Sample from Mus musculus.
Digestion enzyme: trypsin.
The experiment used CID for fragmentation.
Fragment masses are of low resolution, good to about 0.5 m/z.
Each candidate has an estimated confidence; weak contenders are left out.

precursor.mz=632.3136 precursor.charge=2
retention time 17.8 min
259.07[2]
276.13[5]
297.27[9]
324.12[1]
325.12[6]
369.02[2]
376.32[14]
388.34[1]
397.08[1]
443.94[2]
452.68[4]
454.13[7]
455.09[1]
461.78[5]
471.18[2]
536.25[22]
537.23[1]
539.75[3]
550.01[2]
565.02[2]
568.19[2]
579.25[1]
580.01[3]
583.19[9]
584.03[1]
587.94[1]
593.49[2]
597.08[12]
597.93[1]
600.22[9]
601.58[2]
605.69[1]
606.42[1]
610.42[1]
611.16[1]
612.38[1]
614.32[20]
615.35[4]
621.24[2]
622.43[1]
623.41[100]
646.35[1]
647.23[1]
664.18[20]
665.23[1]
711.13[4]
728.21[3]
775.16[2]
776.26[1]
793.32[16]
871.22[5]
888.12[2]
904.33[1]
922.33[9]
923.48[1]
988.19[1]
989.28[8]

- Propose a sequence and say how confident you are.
    QGGVEEQC(cam)K(tmt) (prob. 99%)

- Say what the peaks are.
  y1 376.32, y2 536.25, y3 664.18, y4 793.32, y5 922.33, y5^2+ 461.78, y7^2+ 539.75, b6 600.22, b7 728.21, b8 888.12, y5-18^2+ 452.68, b4-17 325.12, b5-17 454.13, b6-17 583.19, b7-17 711.13, b8-17 871.22, precursor-18^2+ 623.41, b5-17 isotope 455.09, y2 isotope 537.23, b6-17 isotope 584.03, y3 isotope 665.23, y5 isotope 923.48

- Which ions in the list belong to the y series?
  y1, y2, y3, y4, y5 and y7.

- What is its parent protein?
  Dedicator of cytokinesis protein 9 (Dock9, Q8BIK4), residues 1895 to 1903.

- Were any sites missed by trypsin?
  None present.

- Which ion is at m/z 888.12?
  For m/z 888.12, the assignment is b8: the first 8 residues (QGGVEEQC), charge 1+.